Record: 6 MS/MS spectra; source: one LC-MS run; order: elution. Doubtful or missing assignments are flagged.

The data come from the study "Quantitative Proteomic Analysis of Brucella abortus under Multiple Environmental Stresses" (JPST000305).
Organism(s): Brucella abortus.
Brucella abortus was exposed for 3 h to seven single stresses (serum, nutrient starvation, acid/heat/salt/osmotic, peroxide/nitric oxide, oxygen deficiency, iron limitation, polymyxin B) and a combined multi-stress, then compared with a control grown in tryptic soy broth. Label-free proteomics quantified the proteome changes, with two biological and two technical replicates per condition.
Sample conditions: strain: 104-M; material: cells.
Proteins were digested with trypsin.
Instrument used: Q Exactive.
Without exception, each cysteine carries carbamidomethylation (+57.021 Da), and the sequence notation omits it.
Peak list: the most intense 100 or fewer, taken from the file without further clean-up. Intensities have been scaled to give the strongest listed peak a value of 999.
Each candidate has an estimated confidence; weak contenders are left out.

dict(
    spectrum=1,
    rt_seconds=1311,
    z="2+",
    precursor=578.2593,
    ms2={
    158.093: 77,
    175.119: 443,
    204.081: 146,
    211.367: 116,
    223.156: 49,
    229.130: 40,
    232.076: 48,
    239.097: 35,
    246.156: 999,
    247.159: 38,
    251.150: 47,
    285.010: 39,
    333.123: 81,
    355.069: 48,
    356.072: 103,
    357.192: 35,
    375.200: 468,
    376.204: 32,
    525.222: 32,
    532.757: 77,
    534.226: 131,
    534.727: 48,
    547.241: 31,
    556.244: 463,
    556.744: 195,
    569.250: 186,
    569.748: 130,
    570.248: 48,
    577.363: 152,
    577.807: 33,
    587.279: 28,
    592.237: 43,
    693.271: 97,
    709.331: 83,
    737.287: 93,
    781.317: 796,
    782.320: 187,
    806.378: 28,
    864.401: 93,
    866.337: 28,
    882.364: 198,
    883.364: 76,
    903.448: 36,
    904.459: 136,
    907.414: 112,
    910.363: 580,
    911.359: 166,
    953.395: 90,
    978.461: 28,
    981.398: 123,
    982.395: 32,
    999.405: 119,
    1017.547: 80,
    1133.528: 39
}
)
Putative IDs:
1. CATITPDEAR with a sodium ion in place of a proton (+21.982 Da); the site is not settled, probability 0.85
2. something else, probability 0.15
Annotation: [(246.156, "y2"), (781.317, "b7"), (910.363, "b8"), (375.200, "y3"), (175.119, "y1"), (882.364, "a8"), (782.320, "b7 isotope"), (569.250, "p-H2O 2+"), (911.359, "b8 isotope"), (204.081, "a2"), (569.748, "p-H2O 2+ isotope"), (981.398, "b9"), (907.414, "y8-NH3"), (333.123, "b3"), (158.093, "y1-NH3"), (883.364, "a8 isotope"), (570.248, "p-H2O 2+ 2nd isotope"), (232.076, "b2"), (592.237, "y5-NH3"), (229.130, "y2-NH3"), (247.159, "y2 isotope"), (357.192, "y3-H2O"), (376.204, "y3 isotope"), (982.395, "b9 isotope"), (978.461, "y9-NH3")]

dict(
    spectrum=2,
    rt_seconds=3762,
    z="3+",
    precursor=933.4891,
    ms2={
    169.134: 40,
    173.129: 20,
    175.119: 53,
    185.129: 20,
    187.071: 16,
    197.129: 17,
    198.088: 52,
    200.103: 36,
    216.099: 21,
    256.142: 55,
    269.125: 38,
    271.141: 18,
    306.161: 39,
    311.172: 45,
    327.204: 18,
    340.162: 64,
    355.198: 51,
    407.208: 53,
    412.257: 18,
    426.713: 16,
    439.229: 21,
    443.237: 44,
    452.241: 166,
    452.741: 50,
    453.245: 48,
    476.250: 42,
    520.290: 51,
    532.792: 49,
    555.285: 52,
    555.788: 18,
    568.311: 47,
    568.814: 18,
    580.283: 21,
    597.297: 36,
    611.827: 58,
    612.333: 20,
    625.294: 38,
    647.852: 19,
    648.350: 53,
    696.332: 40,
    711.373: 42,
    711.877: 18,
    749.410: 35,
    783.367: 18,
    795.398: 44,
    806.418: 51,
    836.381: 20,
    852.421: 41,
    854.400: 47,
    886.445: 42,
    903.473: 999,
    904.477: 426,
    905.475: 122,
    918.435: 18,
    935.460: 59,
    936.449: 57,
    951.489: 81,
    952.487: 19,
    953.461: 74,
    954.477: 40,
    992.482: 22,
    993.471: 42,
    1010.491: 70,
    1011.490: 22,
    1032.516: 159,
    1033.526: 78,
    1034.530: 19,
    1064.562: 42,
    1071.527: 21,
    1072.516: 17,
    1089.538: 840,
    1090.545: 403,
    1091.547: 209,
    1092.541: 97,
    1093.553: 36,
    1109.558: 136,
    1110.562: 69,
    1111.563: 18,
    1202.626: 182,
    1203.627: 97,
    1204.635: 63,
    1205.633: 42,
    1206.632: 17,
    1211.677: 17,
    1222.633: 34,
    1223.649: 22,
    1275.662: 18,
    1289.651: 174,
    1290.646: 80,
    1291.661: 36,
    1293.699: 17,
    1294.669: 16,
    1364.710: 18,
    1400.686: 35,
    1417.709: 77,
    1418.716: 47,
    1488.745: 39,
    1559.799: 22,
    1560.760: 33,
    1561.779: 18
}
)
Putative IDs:
1. GTP[Oxidation]VNQGEAVGVIAAQSIGEPGTQLTMR selected as M+1, probability 0.60
2. GTPVNQGEAVGVIAAQSIGEP[Oxidation]GTQLTMR selected as M+1, probability 0.30
Annotation (first sequence): [(903.473, "y8"), (1089.538, "y10"), (904.477, "y8 isotope"), (1090.545, "y10 isotope"), (1091.547, "y10 2nd isotope"), (1202.626, "y11"), (1289.651, "y12"), (452.241, "y8 2+"), (1032.516, "y9"), (905.475, "y8 2nd isotope"), (1203.627, "y11 isotope"), (1092.541, "y10 3rd isotope"), (1290.646, "y12 isotope"), (1033.526, "y9 isotope"), (1417.709, "y13"), (1204.635, "y11 2nd isotope"), (175.119, "y1"), (648.350, "y5"), (407.208, "y3"), (198.088, "internal QS-H2O"), (806.418, "y7"), (520.290, "y4"), (452.741, "y8 2+ isotope"), (453.245, "y8 2+ 2nd isotope"), (1418.716, "y13 isotope"), (443.237, "y8-H2O 2+"), (1064.562, "y21 2+"), (886.445, "y8-NH3"), (1205.633, "y11 3rd isotope"), (1488.745, "y14"), (306.161, "y2"), (200.103, "internal AQ"), (1291.661, "y12 2nd isotope"), (1400.686, "y13-NH3"), (749.410, "y6"), (1559.799, "y15"), (216.099, "internal QS"), (1071.527, "y10-H2O"), (185.129, "internal IA"), (1034.530, "y9 2nd isotope"), (271.141, "internal AAQ"), (327.204, "internal AVGV"), (1072.516, "y10-NH3"), (187.071, "internal GE")]

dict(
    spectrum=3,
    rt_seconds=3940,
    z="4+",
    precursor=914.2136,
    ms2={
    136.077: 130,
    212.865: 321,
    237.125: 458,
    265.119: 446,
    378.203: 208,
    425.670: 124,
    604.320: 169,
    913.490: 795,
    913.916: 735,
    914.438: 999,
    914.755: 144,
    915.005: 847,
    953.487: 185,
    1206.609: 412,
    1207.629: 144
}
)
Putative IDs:
1. TYLLQNADGQILEGHSVSAGLDYPGVGPEHSWLK selected as M+2, probability 0.60
2. something else, probability 0.40
Annotation: [(237.125, "a2"), (265.119, "b2"), (1206.609, "y11"), (378.203, "b3"), (953.487, "y8"), (136.077, "Imm-Y")]

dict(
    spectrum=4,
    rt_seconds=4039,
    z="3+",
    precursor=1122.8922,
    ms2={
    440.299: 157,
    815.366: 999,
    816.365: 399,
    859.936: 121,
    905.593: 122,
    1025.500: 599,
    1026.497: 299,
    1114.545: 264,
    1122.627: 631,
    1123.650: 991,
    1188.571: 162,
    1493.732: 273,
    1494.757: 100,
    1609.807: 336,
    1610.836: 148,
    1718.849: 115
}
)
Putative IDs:
1. RLGIPVVAVIDSNCDPDQIDYPIPGNDDAAR selected as M+1, probability 0.60
2. something else, probability 0.40
Annotation: [(815.366, "y8"), (1025.500, "y10"), (816.365, "y8 isotope"), (1026.497, "y10 isotope"), (1188.571, "y11"), (440.299, "b4"), (905.593, "b9")]

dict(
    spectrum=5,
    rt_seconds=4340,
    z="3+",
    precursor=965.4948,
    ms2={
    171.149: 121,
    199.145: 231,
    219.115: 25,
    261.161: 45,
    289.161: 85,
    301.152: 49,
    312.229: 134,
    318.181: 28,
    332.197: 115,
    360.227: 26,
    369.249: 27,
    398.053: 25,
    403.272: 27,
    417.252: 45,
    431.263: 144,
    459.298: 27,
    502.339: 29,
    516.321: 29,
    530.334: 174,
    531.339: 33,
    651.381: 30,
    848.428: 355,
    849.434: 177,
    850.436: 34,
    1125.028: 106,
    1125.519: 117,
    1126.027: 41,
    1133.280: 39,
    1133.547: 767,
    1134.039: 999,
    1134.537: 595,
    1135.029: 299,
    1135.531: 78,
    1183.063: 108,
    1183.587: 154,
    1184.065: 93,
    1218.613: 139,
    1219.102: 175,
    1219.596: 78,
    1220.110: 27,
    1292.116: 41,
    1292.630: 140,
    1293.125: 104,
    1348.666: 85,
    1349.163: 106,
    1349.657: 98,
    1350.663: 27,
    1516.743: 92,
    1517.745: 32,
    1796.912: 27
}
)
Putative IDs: no peptide assigned

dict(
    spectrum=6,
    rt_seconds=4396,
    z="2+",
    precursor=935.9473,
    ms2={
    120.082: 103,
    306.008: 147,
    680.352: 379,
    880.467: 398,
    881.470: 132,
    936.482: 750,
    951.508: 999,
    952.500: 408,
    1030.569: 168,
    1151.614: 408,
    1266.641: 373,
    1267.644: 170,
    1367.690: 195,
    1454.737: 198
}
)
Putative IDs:
1. GEETSTN[Deamidated]SIASIFAWTR, probability 0.90
Mass error: +3.0 ppm
Intensity explained: 69%
Annotation: [(951.508, "y8"), (1151.614, "y10"), (880.467, "y7"), (680.352, "y5"), (1266.641, "y11"), (1454.737, "y13"), (1367.690, "y12"), (1267.644, "y11 isotope"), (881.470, "y7 isotope"), (120.082, "Imm-F")]